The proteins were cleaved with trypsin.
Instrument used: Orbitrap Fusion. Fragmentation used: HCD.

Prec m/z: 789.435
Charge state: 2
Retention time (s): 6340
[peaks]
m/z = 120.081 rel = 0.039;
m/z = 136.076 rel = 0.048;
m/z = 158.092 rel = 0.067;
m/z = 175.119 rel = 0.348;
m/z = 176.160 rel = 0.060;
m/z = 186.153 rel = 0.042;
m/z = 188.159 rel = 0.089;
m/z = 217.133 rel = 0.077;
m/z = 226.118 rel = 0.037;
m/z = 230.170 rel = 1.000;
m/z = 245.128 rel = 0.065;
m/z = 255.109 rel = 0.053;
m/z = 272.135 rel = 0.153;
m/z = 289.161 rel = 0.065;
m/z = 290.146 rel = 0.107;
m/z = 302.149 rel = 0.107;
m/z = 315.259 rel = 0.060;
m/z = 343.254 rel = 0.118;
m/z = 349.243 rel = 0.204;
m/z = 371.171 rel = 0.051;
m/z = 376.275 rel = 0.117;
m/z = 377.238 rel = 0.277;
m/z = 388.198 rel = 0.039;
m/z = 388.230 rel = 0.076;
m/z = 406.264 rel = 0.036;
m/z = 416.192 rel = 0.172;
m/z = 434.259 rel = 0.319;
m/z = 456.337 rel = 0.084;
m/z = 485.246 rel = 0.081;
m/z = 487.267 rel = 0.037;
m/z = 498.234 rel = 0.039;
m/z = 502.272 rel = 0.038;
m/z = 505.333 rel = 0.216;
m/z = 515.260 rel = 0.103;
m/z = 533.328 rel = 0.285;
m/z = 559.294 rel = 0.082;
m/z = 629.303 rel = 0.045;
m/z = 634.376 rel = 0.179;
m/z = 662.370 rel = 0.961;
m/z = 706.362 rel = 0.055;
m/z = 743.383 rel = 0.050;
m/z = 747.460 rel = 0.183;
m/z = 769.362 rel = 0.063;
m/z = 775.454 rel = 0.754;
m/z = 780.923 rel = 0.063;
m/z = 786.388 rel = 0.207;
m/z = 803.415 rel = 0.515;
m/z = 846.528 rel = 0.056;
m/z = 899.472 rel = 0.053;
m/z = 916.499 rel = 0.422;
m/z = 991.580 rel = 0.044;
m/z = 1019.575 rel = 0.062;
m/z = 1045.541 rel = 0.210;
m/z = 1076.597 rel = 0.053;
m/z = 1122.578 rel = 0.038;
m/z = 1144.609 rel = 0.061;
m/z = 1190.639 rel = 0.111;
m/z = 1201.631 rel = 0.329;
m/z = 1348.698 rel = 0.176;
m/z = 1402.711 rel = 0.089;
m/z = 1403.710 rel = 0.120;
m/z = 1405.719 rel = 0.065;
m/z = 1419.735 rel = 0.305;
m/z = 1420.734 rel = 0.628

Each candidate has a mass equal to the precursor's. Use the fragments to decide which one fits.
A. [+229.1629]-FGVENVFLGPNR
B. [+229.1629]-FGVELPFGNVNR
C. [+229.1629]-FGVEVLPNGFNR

The answer is B. Count of matched b and y ions: 10 for A, 19 for B and 10 for C.

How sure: 0.99
Assignments:
* 175.12 = y1
* 289.16 = y2
* 388.23 = y3
* 502.27 = y4
* 559.29 = y5
* 706.36 = y6
* 803.42 = y7
* 916.50 = y8
* 1045.54 = y9
* 1144.61 = y10
* 1201.63 = y11
* 377.24 = b1
* 434.26 = b2
* 533.33 = b3
* 662.37 = b4
* 775.45 = b5
* 1019.58 = b7
* 1076.60 = b8
* 1190.64 = b9
* 158.09 = y1-NH3
* 272.14 = y2-NH3
* 485.25 = y4-NH3
* 786.39 = y7-NH3
* 899.47 = y8-NH3
* 349.24 = a1
* 406.26 = a2
* 505.33 = a3
* 634.38 = a4
* 747.46 = a5
* 991.58 = a7
* 780.92 = p-NH3²⁺
* 217.13 = int PF-CO
* 245.13 = int PF
* 302.15 = int PFG
* 416.19 = int PFGN
* 515.26 = int PFGNV
* 629.30 = int PFGNVN
* 120.08 = F immonium
* 230.17 = whole tag